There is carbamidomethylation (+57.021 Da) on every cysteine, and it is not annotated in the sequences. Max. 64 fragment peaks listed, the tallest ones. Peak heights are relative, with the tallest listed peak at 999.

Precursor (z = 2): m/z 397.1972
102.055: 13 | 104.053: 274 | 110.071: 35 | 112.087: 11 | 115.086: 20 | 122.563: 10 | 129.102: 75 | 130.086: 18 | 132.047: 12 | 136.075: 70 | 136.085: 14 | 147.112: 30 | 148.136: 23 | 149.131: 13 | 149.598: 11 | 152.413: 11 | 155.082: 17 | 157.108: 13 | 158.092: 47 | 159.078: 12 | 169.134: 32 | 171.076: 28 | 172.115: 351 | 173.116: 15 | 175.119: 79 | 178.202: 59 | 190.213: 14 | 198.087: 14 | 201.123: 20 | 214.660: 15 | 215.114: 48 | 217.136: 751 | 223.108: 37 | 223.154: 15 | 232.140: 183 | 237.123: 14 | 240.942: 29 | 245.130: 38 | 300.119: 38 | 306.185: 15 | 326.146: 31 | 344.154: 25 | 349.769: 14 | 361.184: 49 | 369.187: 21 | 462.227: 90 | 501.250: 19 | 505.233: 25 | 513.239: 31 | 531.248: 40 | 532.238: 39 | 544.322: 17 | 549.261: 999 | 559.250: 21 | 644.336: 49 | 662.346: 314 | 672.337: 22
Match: MLSTEGR (near certain, 99%)
Monoisotopic mass: 792.3800 Da
Precursor error: -0.2 ppm
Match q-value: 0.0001
Order taken from the database: none
Peak annotations: 549.261 y(5), 217.136 a(2), 662.346 y(6), 104.053 imm(M), 232.140 y(2), 462.227 y(4), 175.119 y(1), 644.336 y(6)-H2O, 361.184 y(3), 215.114 y(2)-NH3, 158.092 y(1)-NH3, 531.248 y(5)-H2O, 532.238 y(5)-NH3, 245.130 b(2), 223.108 y(4)-NH3++, 344.154 y(3)-NH3, 201.123 int(LS), 102.055 imm(E), 157.108 y(1)-H2O, 112.087 imm(R-NH3)

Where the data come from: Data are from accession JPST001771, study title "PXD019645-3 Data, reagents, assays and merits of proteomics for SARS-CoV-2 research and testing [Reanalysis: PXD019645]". Sample details: material: cells. The digest was prepared with trypsin. Mass spectrometer: Orbitrap Fusion Lumos.